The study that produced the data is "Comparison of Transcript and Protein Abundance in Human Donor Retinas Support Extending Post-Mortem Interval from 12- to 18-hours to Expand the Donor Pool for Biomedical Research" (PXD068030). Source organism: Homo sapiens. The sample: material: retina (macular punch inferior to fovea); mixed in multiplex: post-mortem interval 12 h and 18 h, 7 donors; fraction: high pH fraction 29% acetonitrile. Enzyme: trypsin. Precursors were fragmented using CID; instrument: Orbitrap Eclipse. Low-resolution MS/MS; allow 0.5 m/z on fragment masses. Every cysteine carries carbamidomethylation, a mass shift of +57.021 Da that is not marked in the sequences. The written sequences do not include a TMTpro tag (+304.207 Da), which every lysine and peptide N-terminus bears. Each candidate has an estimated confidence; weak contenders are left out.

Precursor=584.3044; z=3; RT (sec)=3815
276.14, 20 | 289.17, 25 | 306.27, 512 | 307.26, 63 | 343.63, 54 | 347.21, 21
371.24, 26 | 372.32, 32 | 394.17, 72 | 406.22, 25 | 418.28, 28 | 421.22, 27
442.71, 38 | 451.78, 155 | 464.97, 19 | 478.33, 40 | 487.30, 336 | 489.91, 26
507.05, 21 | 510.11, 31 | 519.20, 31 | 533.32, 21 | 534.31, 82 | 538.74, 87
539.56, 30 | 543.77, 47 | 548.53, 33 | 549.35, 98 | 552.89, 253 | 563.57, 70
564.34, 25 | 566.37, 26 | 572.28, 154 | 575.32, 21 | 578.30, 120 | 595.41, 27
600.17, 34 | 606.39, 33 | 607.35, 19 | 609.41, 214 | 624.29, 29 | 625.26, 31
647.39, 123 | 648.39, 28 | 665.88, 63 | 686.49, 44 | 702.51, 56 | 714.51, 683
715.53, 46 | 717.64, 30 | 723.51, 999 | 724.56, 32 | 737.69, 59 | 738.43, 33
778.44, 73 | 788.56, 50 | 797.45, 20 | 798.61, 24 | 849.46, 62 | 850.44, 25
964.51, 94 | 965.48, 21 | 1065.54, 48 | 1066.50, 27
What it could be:
1) IMHTDAMIIDMR (99%)
Chemical formula: C68[13C]7H128N18[15N]2O21S3; Calculated monoisotopic mass: 1749.8901 Da; Precursor mass error: +0.7 ppm; Share of listed intensity explained: 73%; Cleavages seen: 10 of 11; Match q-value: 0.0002; Taxon: Homo sapiens; Precursor neutral mass: 1749.891 Da
Labelled peaks: y(2) 306.27, y(3) 421.22, y(4) 534.31, y(5) 647.39, y(6) 778.44, y(7) 849.46, y(8) 964.51, y(9) 1065.54, y(9)(2+) 533.32, b(1) 418.28, b(2) 549.35, b(3) 686.49, b(5)(2+) 451.78, b(6)(2+) 487.30, b(7)(2+) 552.89, b(8)(2+) 609.41, b(9)(2+) 665.88, b(10)(2+) 723.51, y(2)-17 289.17, b(10)-18(2+) 714.51, prec-18(3+) 578.30, y(5) M+1 648.39, y(7) M+1 850.44, y(8) M+1 965.48, y(9) M+1 1066.50